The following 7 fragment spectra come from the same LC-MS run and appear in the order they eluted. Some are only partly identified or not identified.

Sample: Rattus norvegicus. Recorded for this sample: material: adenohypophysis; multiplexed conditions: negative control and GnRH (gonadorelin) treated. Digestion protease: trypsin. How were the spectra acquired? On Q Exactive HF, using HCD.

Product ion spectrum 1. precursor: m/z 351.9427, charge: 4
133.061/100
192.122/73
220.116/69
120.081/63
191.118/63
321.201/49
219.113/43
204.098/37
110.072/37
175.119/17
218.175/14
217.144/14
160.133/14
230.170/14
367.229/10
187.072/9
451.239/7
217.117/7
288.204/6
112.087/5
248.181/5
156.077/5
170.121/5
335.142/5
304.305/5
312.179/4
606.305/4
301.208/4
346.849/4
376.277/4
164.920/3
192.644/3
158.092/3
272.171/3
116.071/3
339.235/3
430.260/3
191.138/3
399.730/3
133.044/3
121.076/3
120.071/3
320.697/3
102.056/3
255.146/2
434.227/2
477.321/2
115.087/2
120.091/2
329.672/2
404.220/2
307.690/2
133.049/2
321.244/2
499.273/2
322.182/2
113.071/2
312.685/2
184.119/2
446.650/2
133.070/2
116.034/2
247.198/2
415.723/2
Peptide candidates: no confident match

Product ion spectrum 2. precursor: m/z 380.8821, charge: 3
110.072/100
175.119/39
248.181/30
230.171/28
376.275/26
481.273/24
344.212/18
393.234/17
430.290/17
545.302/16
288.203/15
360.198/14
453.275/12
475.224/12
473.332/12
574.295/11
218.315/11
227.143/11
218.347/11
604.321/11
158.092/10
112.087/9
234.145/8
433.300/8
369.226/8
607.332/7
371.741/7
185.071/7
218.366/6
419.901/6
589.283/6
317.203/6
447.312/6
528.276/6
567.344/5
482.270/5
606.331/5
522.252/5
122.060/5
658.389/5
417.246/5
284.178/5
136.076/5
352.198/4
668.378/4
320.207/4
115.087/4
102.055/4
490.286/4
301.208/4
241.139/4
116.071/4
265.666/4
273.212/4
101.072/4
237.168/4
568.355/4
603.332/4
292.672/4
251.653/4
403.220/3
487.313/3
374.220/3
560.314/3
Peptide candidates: {"[+229.1629]-SIHVDGQR": "moderate, 65%", "other": "very weak, 35%"}
What each peak is:
110.072/100 <imm. H>
175.119/39 <y1>
248.181/30 <n/a>
230.171/28 <intact tag>
376.275/26 <n/a>
481.273/24 <n/a>
344.212/18 <n/a>
393.234/17 <n/a>
430.290/17 <b2>
545.302/16 <n/a>
288.203/15 <n/a>
360.198/14 <y3>
453.275/12 <n/a>
475.224/12 <y4>
473.332/12 <n/a>
574.295/11 <y5>
218.315/11 <n/a>
227.143/11 <n/a>
218.347/11 <n/a>
604.321/11 <n/a>
158.092/10 <y1-NH3>
112.087/9 <imm. R-NH3>
234.145/8 <n/a>
433.300/8 <n/a>
369.226/8 <n/a>
607.332/7 <n/a>
371.741/7 <n/a>
185.071/7 <n/a>
218.366/6 <n/a>
419.901/6 <n/a>
589.283/6 <n/a>
317.203/6 <b1>
447.312/6 <n/a>
528.276/6 <n/a>
567.344/5 <b3>
482.270/5 <n/a>
606.331/5 <n/a>
522.252/5 <n/a>
122.060/5 <n/a>
658.389/5 <n/a>
417.246/5 <n/a>
284.178/5 <b3^2>
136.076/5 <n/a>
352.198/4 <n/a>
668.378/4 <n/a>
320.207/4 <n/a>
115.087/4 <n/a>
102.055/4 <n/a>
490.286/4 <n/a>
301.208/4 <n/a>
241.139/4 <n/a>
116.071/4 <n/a>
265.666/4 <n/a>
273.212/4 <n/a>
101.072/4 <imm. Q>
237.168/4 <n/a>
568.355/4 <n/a>
603.332/4 <n/a>
292.672/4 <n/a>
251.653/4 <n/a>
403.220/3 <n/a>
487.313/3 <n/a>
374.220/3 <n/a>
560.314/3 <n/a>

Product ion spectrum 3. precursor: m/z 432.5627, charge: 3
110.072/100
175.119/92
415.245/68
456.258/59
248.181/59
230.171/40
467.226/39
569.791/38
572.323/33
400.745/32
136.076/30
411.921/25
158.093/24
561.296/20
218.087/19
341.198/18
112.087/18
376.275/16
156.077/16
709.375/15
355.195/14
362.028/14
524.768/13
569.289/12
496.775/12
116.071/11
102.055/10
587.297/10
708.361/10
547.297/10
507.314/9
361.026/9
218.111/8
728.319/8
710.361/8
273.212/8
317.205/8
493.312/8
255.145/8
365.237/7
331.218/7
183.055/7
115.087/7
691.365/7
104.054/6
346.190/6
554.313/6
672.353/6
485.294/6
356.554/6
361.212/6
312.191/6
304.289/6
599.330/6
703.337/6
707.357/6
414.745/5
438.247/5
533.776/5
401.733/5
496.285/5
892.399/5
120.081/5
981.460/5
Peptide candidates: {"[+229.1629]-TPGSHMPSPR": "strong, 85%", "other": "very weak, 15%"}
What each peak is:
110.072/100 <imm. H>
175.119/92 <y1>
415.245/68 <n/a>
456.258/59 <y4>
248.181/59 <n/a>
230.171/40 <intact tag>
467.226/39 <n/a>
569.791/38 <n/a>
572.323/33 <b4>
400.745/32 <n/a>
136.076/30 <n/a>
411.921/25 <n/a>
158.093/24 <y1-NH3>
561.296/20 <n/a>
218.087/19 <n/a>
341.198/18 <n/a>
112.087/18 <imm. R-NH3>
376.275/16 <n/a>
156.077/16 <n/a>
709.375/15 <b5>
355.195/14 <b5^2>
362.028/14 <n/a>
524.768/13 <n/a>
569.289/12 <y5-H2O>
496.775/12 <n/a>
116.071/11 <n/a>
102.055/10 <n/a>
587.297/10 <y5>
708.361/10 <n/a>
547.297/10 <n/a>
507.314/9 <n/a>
361.026/9 <n/a>
218.111/8 <n/a>
728.319/8 <n/a>
710.361/8 <n/a>
273.212/8 <n/a>
317.205/8 <n/a>
493.312/8 <n/a>
255.145/8 <y2-NH3>
365.237/7 <n/a>
331.218/7 <b1>
183.055/7 <n/a>
115.087/7 <n/a>
691.365/7 <b5-H2O>
104.054/6 <imm. M>
346.190/6 <b5-H2O^2>
554.313/6 <b4-H2O>
672.353/6 <n/a>
485.294/6 <b3>
356.554/6 <n/a>
361.212/6 <n/a>
312.191/6 <n/a>
304.289/6 <n/a>
599.330/6 <n/a>
703.337/6 <n/a>
707.357/6 <n/a>
414.745/5 <n/a>
438.247/5 <y4-H2O>
533.776/5 <n/a>
401.733/5 <n/a>
496.285/5 <n/a>
892.399/5 <n/a>
120.081/5 <n/a>
981.460/5 <n/a>

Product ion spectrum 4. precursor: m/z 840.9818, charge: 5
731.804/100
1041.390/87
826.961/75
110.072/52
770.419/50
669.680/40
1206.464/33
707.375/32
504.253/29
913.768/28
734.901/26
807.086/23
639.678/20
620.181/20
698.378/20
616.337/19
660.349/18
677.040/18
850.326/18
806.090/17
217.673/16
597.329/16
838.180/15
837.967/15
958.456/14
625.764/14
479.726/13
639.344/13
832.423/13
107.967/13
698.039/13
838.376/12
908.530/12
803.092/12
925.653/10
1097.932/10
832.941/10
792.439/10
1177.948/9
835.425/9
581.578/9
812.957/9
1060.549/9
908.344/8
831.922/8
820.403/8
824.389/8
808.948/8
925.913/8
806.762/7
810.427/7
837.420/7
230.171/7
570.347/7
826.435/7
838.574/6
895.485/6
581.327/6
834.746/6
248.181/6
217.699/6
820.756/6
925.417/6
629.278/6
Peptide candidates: {"[+229.1629]-GYFRPHGVPVEALHGC[+57.0215]IPC[+57.0215]SC[+57.0215]DPDRADEC[+57.0215]DQGSGR": "strong, 90%"}
What each peak is:
731.804/100 <y13^2>
1041.390/87 <y18^2>
826.961/75 <b13^2>
110.072/52 <imm. H>
770.419/50 <b12^2>
669.680/40 <b16^3>
1206.464/33 <y21^2>
707.375/32 <b17^3>
504.253/29 <y5>
913.768/28 <b22^3>
734.901/26 <b11^2>
807.086/23 <n/a>
639.678/20 <n/a>
620.181/20 <PC[+57.0215]SC[+57.0215]D internal>
698.378/20 <n/a>
616.337/19 <b15^3>
660.349/18 <n/a>
677.040/18 <n/a>
850.326/18 <y22^3>
806.090/17 <n/a>
217.673/16 <n/a>
597.329/16 <b3>
838.180/15 <n/a>
837.967/15 <n/a>
958.456/14 <n/a>
625.764/14 <y11^2>
479.726/13 <n/a>
639.344/13 <n/a>
832.423/13 <n/a>
107.967/13 <n/a>
698.039/13 <n/a>
838.376/12 <n/a>
908.530/12 <n/a>
803.092/12 <n/a>
925.653/10 <n/a>
1097.932/10 <y19^2>
832.941/10 <n/a>
792.439/10 <n/a>
1177.948/9 <y20^2>
835.425/9 <n/a>
581.578/9 <n/a>
812.957/9 <n/a>
1060.549/9 <n/a>
908.344/8 <n/a>
831.922/8 <n/a>
820.403/8 <n/a>
824.389/8 <n/a>
808.948/8 <n/a>
925.913/8 <n/a>
806.762/7 <n/a>
810.427/7 <n/a>
837.420/7 <n/a>
230.171/7 <intact tag>
570.347/7 <n/a>
826.435/7 <n/a>
838.574/6 <n/a>
895.485/6 <b14^2>
581.327/6 <n/a>
834.746/6 <n/a>
248.181/6 <n/a>
217.699/6 <n/a>
820.756/6 <n/a>
925.417/6 <n/a>
629.278/6 <n/a>

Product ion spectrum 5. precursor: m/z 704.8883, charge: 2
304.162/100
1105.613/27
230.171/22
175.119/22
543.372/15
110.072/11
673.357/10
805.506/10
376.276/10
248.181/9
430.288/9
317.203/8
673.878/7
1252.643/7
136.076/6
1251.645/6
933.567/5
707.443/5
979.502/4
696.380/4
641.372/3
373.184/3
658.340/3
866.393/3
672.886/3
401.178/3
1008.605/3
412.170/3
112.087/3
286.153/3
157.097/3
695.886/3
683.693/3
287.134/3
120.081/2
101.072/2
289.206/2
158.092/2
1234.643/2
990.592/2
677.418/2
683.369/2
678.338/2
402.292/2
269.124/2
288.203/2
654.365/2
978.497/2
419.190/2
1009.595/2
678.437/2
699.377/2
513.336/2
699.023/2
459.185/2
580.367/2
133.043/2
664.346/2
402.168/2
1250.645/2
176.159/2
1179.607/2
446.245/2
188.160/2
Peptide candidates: unidentified

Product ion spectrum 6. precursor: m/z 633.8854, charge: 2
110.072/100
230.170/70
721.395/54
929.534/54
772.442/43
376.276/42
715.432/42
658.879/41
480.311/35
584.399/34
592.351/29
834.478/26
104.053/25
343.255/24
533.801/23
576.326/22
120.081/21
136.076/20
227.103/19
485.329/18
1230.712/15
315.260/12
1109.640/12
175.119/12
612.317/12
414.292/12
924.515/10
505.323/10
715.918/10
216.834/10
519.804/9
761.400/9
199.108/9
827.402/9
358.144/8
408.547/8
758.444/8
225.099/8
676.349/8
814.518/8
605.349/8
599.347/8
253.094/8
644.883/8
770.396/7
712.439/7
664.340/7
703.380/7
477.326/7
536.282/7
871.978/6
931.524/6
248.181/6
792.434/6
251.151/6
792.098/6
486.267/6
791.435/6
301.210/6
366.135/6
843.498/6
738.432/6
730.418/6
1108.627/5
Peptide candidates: {"[+229.1629]-IWASFGK[+229.1629]": "weak, 50%", "other": "weak, 50%"}
What each peak is:
110.072/100 <n/a>
230.170/70 <intact tag>
721.395/54 <n/a>
929.534/54 <n/a>
772.442/43 <n/a>
376.276/42 <y1>
715.432/42 <n/a>
658.879/41 <n/a>
480.311/35 <n/a>
584.399/34 <n/a>
592.351/29 <n/a>
834.478/26 <b5>
104.053/25 <n/a>
343.255/24 <b1>
533.801/23 <n/a>
576.326/22 <n/a>
120.081/21 <imm. F>
136.076/20 <n/a>
227.103/19 <n/a>
485.329/18 <n/a>
1230.712/15 <n/a>
315.260/12 <a1>
1109.640/12 <n/a>
175.119/12 <n/a>
612.317/12 <n/a>
414.292/12 <n/a>
924.515/10 <y6>
505.323/10 <n/a>
715.918/10 <n/a>
216.834/10 <n/a>
519.804/9 <n/a>
761.400/9 <n/a>
199.108/9 <n/a>
827.402/9 <n/a>
358.144/8 <n/a>
408.547/8 <n/a>
758.444/8 <n/a>
225.099/8 <n/a>
676.349/8 <n/a>
814.518/8 <n/a>
605.349/8 <n/a>
599.347/8 <n/a>
253.094/8 <n/a>
644.883/8 <n/a>
770.396/7 <n/a>
712.439/7 <n/a>
664.340/7 <n/a>
703.380/7 <n/a>
477.326/7 <n/a>
536.282/7 <n/a>
871.978/6 <n/a>
931.524/6 <n/a>
248.181/6 <n/a>
792.434/6 <n/a>
251.151/6 <n/a>
792.098/6 <n/a>
486.267/6 <n/a>
791.435/6 <n/a>
301.210/6 <n/a>
366.135/6 <n/a>
843.498/6 <n/a>
738.432/6 <y5>
730.418/6 <n/a>
1108.627/5 <n/a>

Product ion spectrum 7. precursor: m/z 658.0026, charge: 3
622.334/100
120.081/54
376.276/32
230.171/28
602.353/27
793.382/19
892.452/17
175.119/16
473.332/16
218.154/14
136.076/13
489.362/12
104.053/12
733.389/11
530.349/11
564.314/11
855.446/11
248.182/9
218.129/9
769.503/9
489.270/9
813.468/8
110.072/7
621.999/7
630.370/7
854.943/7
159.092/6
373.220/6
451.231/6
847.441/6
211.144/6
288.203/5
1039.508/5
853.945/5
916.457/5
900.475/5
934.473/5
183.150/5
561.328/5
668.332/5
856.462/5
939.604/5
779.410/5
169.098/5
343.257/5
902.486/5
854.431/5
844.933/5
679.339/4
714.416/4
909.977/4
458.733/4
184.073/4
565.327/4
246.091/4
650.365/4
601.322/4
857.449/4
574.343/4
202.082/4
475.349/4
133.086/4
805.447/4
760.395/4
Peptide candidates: no confident match